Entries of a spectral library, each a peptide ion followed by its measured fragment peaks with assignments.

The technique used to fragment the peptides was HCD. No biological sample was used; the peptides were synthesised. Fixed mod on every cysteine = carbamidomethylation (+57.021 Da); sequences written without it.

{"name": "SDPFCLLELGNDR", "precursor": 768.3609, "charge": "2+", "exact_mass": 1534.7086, "MZ": [115.087,120.081,133.043,157.061,158.093,165.102,175.072,175.119,203.067,217.133,227.175,243.134,245.128,246.128,262.155,273.119,274.122,282.108,290.146,300.119,305.113,308.106,314.149,330.181,356.217,360.156,363.097,377.164,387.158,387.207,399.243,400.185,404.189,405.159,419.191,421.191,427.160,427.236,429.176,444.184,447.188,461.210,490.250,516.257,518.243,557.267,574.294,603.335,607.213,631.327,685.325,686.316,703.337,720.301,760.370,799.394,816.421,929.505,998.528,1071.526,1072.511,1089.535,1236.603,1333.652], "y": [5,14,10,8,4,5,6,51,7,86,4,5,46,19,11,6,18,5,6,16,6,11,22,3,5,4,4,16,6,8,4,3,6,69,6,6,4,12,5,8,6,52,7,5,19,10,70,4,6,5,14,7,72,4,4,4,100,71,4,4,8,91,32,9], "ion": ["","immonium F","immonium C(cam)","","y(1)-NH3+","","a(2)+","y(1)+","b(2)+","PF-CO internal","LL internal","LE internal","PF internal","CL-CO internal","","y(2)-NH3+","CL internal","b(3)-H2O+","y(2)+","b(3)+","","FC internal","","","LLE internal","DPF internal","","","y(3)-NH3+","CLL internal","","LGND internal","y(3)+","PFC internal","a(4)+","FCL internal","","","b(4)-H2O+","y(4)-NH3+","b(4)+","y(4)+","","","PFCL internal","y(5)-NH3+","y(5)+","","b(5)+","PFCLL internal","y(6)-H2O+","y(6)-NH3+","y(6)+","b(6)+","PFCLLE internal","y(7)-NH3+","y(7)+","y(8)+","","y(9)-H2O+","y(9)-NH3+","y(9)+","y(10)+","y(11)+"]}
Estimated probability: 99%

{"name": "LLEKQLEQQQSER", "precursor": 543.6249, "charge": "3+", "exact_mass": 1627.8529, "MZ": [129.066,129.102,147.113,157.133,175.119,185.128,195.113,199.180,215.139,222.124,227.175,240.098,240.134,243.133,258.145,270.108,304.161,315.154,351.171,368.197,369.178,371.188,379.182,386.205,391.193,414.270,481.278,482.272,485.307,487.251,499.289,501.241,502.227,519.252,594.364,612.373,628.330,628.818,629.306,630.286,633.359,637.330,647.310,693.338,725.458,740.328,756.386,757.361,758.342,773.400,775.369,854.499,869.357,876.441,886.400,887.384,902.437,904.412,973.480,1000.472,1017.497,1111.499,1128.528,1145.553], "y": [9,60,8,13,38,11,6,100,8,13,28,16,43,8,13,9,9,7,6,14,7,7,9,20,51,10,12,7,10,33,21,12,19,60,9,23,9,10,15,22,7,13,53,9,9,8,7,8,31,14,50,8,9,20,8,13,17,34,28,15,36,6,17,22], "ion": ["","","","","y(1)+","","","a(2)+","LE-CO internal","","b(2)+","","EK-H2O internal","LE internal","EK internal","","y(2)+","y(5)-H2O++","","","","","y(6)-H2O++","EKQ internal","y(3)+","","","","","","LEKQ internal","y(4)-H2O+","y(4)-NH3+","y(4)+","b(5)-H2O+","b(5)+","","y(10)-NH3++","y(5)-H2O+","y(5)-NH3+","","y(10)++","y(5)+","y(11)-NH3++","b(6)+","","","y(6)-H2O+","y(6)-NH3+","","y(6)+","b(7)+","","","y(7)-H2O+","y(7)-NH3+","","y(7)+","","y(8)-NH3+","y(8)+","","y(9)-NH3+","y(9)+"]}
Estimated probability: 99%

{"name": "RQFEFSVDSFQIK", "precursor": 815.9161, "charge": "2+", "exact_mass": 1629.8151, "MZ": [101.071,120.081,129.102,130.087,147.113,157.109,175.072,259.092,260.197,276.134,286.103,304.113,310.176,363.168,370.246,371.230,372.178,388.254,397.208,405.160,415.142,433.156,438.723,505.241,518.245,525.266,528.231,535.326,539.755,546.242,548.757,561.279,613.284,622.360,638.351,647.295,686.322,686.820,708.344,737.380,742.854,779.369,779.877,795.379,801.413,806.910,807.405,894.450,912.444,929.473,938.412,1009.475,1030.521,1070.561,1078.492,1096.503,1143.610,1215.574,1243.577,1272.646,1343.646,1371.632,1456.740,1484.715], "y": [8,32,21,17,54,9,10,14,57,14,19,12,7,7,8,12,6,16,29,7,10,53,8,9,13,26,9,7,11,21,17,18,19,62,24,7,12,12,18,10,10,6,8,14,46,20,76,27,7,32,7,74,100,7,18,31,29,9,34,13,9,55,10,23], "ion": ["immonium Q","immonium F","y(1)-H2O+","y(1)-NH3+","y(1)+","","","","y(2)+","QF internal","","","","SFQ internal","y(3)-H2O+","y(3)-NH3+","","y(3)+","","","","","b(7)-H2O++","b(8)++","","","","y(4)+","b(9)-H2O++","","b(9)++","b(4)+","b(10)-H2O++","y(5)+","","","b(11)++","b(11)++ isotope","b(5)+","y(6)+","b(12)++","","","b(6)+","","prec-H2O++","prec-NH3++","b(7)+","","","","b(8)+","","y(9)+","b(9)-H2O+","b(9)+","","a(10)+","b(10)+","","a(11)+","b(11)+","","b(12)+"]}
Estimated probability: 99%

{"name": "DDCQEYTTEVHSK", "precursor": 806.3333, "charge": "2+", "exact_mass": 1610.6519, "MZ": [110.071,129.102,133.043,136.076,147.113,178.064,185.056,203.066,216.135,225.098,230.077,231.061,234.145,237.135,241.081,243.109,248.088,258.108,272.070,276.065,282.072,289.096,300.083,317.109,324.165,332.146,335.183,353.193,363.097,366.177,371.204,373.081,391.092,401.112,408.118,418.138,428.141,452.260,467.225,470.273,477.200,495.209,519.151,540.278,568.270,570.221,581.303,588.230,599.314,606.241,631.170,648.194,655.307,700.363,703.346,731.339,783.401,801.410,818.369,946.463,964.473,1075.500,1093.515,1204.555], "y": [31,7,67,11,6,22,16,14,6,30,8,35,35,16,8,7,23,14,10,9,8,43,12,7,7,5,6,36,8,8,100,7,40,11,13,16,7,7,8,32,6,7,9,6,10,6,6,8,14,6,6,16,7,26,5,9,7,43,5,8,38,11,22,9], "ion": ["immonium H","y(1)-H2O+","immonium C(cam)","immonium Y","y(1)+","","","a(2)+","y(2)-H2O+","HS internal","","b(2)+","y(2)+","VH internal","","","","QE internal","","DC internal","","CQ internal","","","VHS internal","TTE internal","","y(3)-H2O+","a(3)+","EVH internal","y(3)+","b(3)-H2O+","b(3)+","","","CQE internal","","y(4)-H2O+","TEVH internal","y(4)+","","EYTT internal","b(4)+","","","","y(5)-H2O+","","y(5)+","","b(5)-NH3+","b(5)+","","y(6)+","","","y(7)-H2O+","y(7)+","","y(8)-H2O+","y(8)+","y(9)-H2O+","y(9)+","y(10)-NH3+"]}
Estimated probability: 99%

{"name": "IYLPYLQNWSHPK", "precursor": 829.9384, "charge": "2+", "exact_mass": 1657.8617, "MZ": [110.071,120.081,129.102,136.076,147.113,183.149,211.145,225.098,226.155,233.128,235.119,243.109,244.165,249.160,261.123,277.154,301.128,345.204,346.213,356.195,363.213,374.207,381.225,391.236,411.175,429.189,468.256,487.295,502.264,507.210,525.223,571.283,599.276,608.255,616.310,618.240,635.331,636.256,653.281,654.341,738.369,748.353,751.349,757.367,766.364,768.381,774.398,785.354,802.398,872.394,878.428,879.412,889.417,896.440,929.424,980.465,998.487,1008.472,1009.510,1026.483,1172.582,1252.616,1269.639,1382.708], "y": [7,4,7,42,5,4,5,4,4,31,5,3,33,100,29,64,2,4,3,3,4,15,10,2,3,2,10,2,7,4,4,2,5,4,4,2,8,3,3,8,4,4,3,2,5,12,4,3,5,2,3,7,3,11,2,3,10,7,21,13,11,4,26,2], "ion": ["immonium H","","y(1)-H2O+","immonium Y","y(1)+","LP-CO internal","LP internal","SH internal","y(2)-H2O+","PY-CO internal","HP internal","QN internal","y(2)+","a(2)+","PY internal","b(2)+","NW internal","","","LQN internal","y(3)-H2O+","YLP internal","y(3)+","","WSH internal","QNW internal","y(4)+","b(4)+","PYLQ internal","","NWSH internal","","","","PYLQN internal","","y(10)++","","","y(5)+","","","y(6)-NH3+","","","y(6)+","","","","","y(7)-H2O+","y(7)-NH3+","","y(7)+","","","","","y(8)+","","y(9)+","y(10)-NH3+","y(10)+","y(11)+"]}
Estimated probability: 99%